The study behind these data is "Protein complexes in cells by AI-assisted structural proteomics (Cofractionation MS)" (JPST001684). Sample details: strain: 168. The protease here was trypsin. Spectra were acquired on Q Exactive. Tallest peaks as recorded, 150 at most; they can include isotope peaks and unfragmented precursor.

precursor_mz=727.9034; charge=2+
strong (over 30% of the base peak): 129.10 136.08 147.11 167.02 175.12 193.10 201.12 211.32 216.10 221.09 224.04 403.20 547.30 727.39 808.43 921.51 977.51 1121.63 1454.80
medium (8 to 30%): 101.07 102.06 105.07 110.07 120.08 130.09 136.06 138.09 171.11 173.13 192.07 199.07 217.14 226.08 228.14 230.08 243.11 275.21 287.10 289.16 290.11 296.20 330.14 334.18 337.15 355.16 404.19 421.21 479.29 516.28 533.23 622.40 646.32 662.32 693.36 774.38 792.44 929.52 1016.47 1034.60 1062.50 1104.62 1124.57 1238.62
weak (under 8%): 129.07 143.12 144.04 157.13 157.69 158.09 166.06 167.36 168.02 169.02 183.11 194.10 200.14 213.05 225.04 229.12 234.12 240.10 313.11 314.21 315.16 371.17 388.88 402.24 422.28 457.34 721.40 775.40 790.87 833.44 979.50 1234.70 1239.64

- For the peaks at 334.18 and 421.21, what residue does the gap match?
  The residue mass of serine (S) is 87.03, which matches the gap of 87.03.

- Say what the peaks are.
  147.11 (y(1)+) | 275.21 (y(2)+) | 422.28 (y(3)+) | 479.29 (y(4)+) | 721.40 (y(6)+) | 808.43 (y(7)+) | 921.51 (y(8)+) | 1034.60 (y(9)+) | 1121.63 (y(10)+) | 1234.70 (y(11)+) | 221.09 (b(2)+) | 334.18 (b(3)+) | 421.21 (b(4)+) | 129.10 (y(1)-H2O+) | 130.09 (y(1)-NH3+) | 1104.62 (y(10)-NH3+) | 403.20 (b(4)-H2O+) | 516.28 (b(5)-H2O+) | 193.10 (a(2)+) | 1454.80 (prec+) | 296.20 (internal ISL-H2O) | 314.21 (internal ISL) | 315.16 (internal LSN) | 101.07 (immonium Q) | 120.08 (immonium F) | 136.08 (immonium Y) | 194.10 (a(2)+ iso1)

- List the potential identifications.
  GYISLLSNQGFKK, very high, 99%